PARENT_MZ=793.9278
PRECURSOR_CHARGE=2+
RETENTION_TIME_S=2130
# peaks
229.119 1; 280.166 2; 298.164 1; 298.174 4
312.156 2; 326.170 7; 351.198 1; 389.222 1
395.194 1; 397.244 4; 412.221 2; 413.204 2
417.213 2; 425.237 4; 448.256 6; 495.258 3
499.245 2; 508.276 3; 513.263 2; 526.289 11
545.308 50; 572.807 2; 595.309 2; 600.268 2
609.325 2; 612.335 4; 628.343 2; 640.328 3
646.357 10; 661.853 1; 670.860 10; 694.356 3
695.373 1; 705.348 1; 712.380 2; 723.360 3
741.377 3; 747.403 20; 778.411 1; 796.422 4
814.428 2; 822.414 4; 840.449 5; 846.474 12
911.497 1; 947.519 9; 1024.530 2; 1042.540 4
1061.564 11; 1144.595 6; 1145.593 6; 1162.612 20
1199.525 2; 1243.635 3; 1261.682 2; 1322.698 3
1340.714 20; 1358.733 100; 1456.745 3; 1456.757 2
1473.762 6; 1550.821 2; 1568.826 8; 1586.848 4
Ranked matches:
1. LDPVTNTVTTPPGFK: 99%
Formula: C72H115N17O23
Calculated monoisotopic mass: 1585.8352 Da
Precursor error: +3.7 ppm
Intensity explained: 86%
Backbone bonds with an ion: 12 of 14
Protein match: 3-methylmercaptopropionyl-CoA dehydrogenase (CCNA_00078, A0A0H3C3Q3)
Protein positions: 66-80
Organism: Caulobacter vibrioides
Observed mass: 1585.841 Da
Order not fixed by the main ion series: G13-K15
Annotated peaks:
229.119 b2+
298.174 a3+
312.156 int. DPV
326.170 b3+
351.198 y3+
397.244 a4+
412.221 int. PVTN
413.204 int. DPVT
425.237 b4+
448.256 y4+
508.276 b5-H2O+
526.289 b5+
545.308 y5+
572.807 y11-H2O++
612.335 a6+
628.343 y6-H2O+
640.328 b6+
646.357 y6+
670.860 y13-H2O++
723.360 b7-H2O+
741.377 b7+
747.403 y7+
840.449 b8+
846.474 y8+
947.519 y9+
1024.530 b10-H2O+
1042.540 b10+
1061.564 y10+
1144.595 y11-H2O+
1145.593 y11-NH3+
1162.612 y11+
1261.682 y12+
1340.714 y13-H2O+
1358.733 y13+
1456.745 y14-NH3+
1473.762 y14+
1586.848 precursor+

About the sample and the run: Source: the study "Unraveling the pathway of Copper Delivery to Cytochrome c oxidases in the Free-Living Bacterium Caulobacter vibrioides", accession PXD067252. Sampled organism(s): Caulobacter vibrioides NA1000. Experimental condition: strain: NA1000; material: whole cells. Digestion of the proteins employed trypsin. The mass spectrometer was timsTOF Pro.